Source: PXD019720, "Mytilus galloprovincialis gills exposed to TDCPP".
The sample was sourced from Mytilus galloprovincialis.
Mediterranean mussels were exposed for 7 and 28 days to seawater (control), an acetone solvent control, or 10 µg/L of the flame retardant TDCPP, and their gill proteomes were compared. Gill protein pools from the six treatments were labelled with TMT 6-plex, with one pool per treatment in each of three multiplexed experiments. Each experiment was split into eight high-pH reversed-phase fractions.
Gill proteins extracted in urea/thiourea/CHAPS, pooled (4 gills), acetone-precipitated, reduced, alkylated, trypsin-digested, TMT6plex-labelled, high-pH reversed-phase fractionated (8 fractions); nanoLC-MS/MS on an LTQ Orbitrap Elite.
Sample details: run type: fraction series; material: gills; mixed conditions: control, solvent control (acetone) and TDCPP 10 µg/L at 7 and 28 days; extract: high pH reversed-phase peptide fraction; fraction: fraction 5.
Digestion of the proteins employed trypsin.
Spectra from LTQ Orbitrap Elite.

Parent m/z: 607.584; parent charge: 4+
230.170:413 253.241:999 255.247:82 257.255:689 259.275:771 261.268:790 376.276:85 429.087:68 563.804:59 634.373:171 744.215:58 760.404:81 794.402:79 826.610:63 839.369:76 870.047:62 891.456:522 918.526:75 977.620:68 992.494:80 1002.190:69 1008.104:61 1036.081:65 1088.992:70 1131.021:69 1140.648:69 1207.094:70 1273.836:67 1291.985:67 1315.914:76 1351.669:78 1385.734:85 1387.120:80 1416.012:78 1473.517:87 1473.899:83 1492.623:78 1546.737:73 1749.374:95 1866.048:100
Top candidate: (tmt)-K(tmt)ESDC(cam)K(tmt)TPC(cam)SGNK(tmt)
How sure: probable
Modified residues: a TMT 6/10/11-plex tag on the N-terminus, a TMT 6/10/11-plex tag on K1, carbamidomethylation on C5, a TMT 6/10/11-plex tag on K6, carbamidomethylation on C9 and a TMT 6/10/11-plex tag on K13; Molecular formula: C90[13C]16H179N23[15N]4O32S2; Monoisotopic mass: 2426.3069 Da; Precursor neutral mass: 2426.307 Da; Residues the ladder does not order: K1-D4, C5-K6, S10-N12
Identified fragments:
| m/z | ion |
|---|---|
| 230.170 | cleaved tag |
| 376.276 | y1 |
| 634.373 | y4 |
| 794.402 | y5 |
| 891.456 | y6 |
| 918.526 | b4 |
| 992.494 | y7 |